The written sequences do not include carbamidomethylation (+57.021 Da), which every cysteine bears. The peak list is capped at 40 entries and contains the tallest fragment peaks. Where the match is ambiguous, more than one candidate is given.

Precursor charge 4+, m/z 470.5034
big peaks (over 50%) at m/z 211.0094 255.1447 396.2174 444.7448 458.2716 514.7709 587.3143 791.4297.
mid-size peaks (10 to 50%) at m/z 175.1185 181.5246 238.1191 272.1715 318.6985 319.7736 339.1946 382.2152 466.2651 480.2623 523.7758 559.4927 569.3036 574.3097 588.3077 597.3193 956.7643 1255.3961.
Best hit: GNRVHLNPASFVESVPR, very high
Intensity explained: 79% | Backbone bonds with an ion: 10 of 16
What each peak is: {"y(1)": 175.1185, "y(2)": 272.1715, "y(4)": 458.2716, "y(5)": 587.3143, "b(6)(2+)": 339.1946, "b(7)": 791.4297, "b(7)(2+)": 396.2174, "b(8)(2+)": 444.7448, "b(9)(2+)": 480.2623, "b(10)(2+)": 523.7758, "b(11)(2+)": 597.3193, "y(2)-17": 255.1447, "y(5)-18": 569.3036, "b(10)-18(2+)": 514.7709, "b(11)-18(2+)": 588.3077}

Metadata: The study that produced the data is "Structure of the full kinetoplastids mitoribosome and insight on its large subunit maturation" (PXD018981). Species in the dataset: Leishmania tarentolae and Trypanosoma cruzi cruzi. The digesting enzyme was trypsin. Spectra were acquired on Q Exactive.